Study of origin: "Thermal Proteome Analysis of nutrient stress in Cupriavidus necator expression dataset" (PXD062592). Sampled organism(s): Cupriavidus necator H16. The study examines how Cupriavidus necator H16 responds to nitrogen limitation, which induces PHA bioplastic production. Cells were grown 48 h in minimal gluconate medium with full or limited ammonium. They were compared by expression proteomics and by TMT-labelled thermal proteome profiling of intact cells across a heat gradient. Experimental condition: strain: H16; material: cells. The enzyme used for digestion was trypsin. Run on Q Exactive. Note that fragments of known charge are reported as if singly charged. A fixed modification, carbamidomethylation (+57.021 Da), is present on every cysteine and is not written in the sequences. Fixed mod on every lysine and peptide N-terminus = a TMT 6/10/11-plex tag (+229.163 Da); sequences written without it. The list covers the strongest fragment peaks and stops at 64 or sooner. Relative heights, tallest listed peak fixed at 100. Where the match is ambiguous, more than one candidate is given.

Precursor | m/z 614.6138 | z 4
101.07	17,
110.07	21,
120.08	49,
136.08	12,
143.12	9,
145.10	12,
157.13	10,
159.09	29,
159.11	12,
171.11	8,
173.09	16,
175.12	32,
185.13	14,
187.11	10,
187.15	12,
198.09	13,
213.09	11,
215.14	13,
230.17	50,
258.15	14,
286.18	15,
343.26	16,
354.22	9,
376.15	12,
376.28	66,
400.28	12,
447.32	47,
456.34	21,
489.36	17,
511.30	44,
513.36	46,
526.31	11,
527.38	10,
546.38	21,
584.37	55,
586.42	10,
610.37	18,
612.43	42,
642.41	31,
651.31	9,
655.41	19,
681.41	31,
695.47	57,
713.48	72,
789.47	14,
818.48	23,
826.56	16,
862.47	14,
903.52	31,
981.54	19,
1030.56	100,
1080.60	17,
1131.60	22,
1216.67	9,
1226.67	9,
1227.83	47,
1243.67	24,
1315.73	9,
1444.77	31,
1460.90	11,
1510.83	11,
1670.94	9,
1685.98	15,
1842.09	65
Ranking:
1) LGLVTLQSVALTPDYAHAK - secure
Calculated mass: 2454.4252 Da
Precursor error: +0.4 ppm
Explained intensity: 55%
Cleavages seen: 14 of 18
Protein: Ribosome-binding factor A (rbfA, Q0K9C0)
Order not fixed by the main ion series: Q7-V9, A10-L11, P13-D14
Identified fragments:
mz,ion
101.07,Q immonium
110.07,H immonium
136.08,Y immonium
143.12,int(GL-CO)
157.13,int(AL-CO)
159.11,int(SV-CO)
171.11,int(GL)
185.13,int(AL)
187.11,int(SV)
187.15,int(TL-CO)
213.09,int(PD)
215.14,int(TL)
230.17,cleaved tag
258.15,int(SVA)
286.18,int(ALT)
343.26,b1
376.15,int(PDY)
376.28,y1
400.28,b2
447.32,y2
513.36,b3
584.37,y3
612.43,b4
655.41,y4
695.47,b5-H2O
713.48,b5
818.48,y5
826.56,b6
1030.56,y7
1131.60,y8
1226.67,y9-H2O
1315.73,y10